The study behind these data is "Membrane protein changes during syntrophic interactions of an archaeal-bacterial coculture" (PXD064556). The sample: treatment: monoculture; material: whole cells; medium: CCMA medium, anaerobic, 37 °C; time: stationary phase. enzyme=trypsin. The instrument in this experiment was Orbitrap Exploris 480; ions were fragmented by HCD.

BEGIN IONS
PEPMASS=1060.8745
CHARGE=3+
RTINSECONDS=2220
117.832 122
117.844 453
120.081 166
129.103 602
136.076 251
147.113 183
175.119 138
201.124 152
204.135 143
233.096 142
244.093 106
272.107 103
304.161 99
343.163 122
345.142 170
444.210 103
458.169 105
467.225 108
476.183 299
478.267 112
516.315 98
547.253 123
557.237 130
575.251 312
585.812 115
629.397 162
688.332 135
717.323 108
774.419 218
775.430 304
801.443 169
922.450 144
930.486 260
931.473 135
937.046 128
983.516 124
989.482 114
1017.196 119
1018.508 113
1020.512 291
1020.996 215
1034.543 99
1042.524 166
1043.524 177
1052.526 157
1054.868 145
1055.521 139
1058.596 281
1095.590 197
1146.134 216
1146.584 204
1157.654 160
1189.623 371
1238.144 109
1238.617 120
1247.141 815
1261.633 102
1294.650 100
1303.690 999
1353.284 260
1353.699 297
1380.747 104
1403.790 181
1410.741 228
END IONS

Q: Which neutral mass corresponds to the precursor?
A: With 1.00728 as the proton mass, (m/z − 1.00728) × 3 = 3179.602 Da.

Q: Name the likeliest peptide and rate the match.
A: MTGADVIDSTSDDEKIVFVVKEGDIGAAIGK (99%)

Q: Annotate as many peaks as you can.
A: 147.113 (y1 +K), 204.135 (y2 +G), 516.315 (y6), 629.397 (y7 +I), 801.443 (y9 +GD), 930.486 (y10 +E), 1058.596 (y11 +K), 1157.654 (y12 +V), 1403.790 (y14 +FV), 937.046 (y18++), 1095.590 (y21++ +SDD), 1189.623 (y23++ +ST), 1247.141 (y24++ +D), 1303.690 (y25++ +I), 1410.741 (y27++ +DV), 983.516 (y29+++ +GA), 1017.196 (y30+++ +T), 233.096 (b2 +MT), 476.183 (b5 +GAD), 575.251 (b6 +V), 688.332 (b7 +I), 129.103 (y1-H2O), 1238.144 (y24-H2O++), 1238.617 (y24-NH3++), 272.107 (b3-H2O), 458.169 (b5-H2O), 557.237 (b6-H2O), 547.253 (a6), 1054.868 (precursor-H2O+++), 244.093 (GAD internal), 343.163 (GADV internal), 345.142 (TGAD internal), 120.081 (immonium F)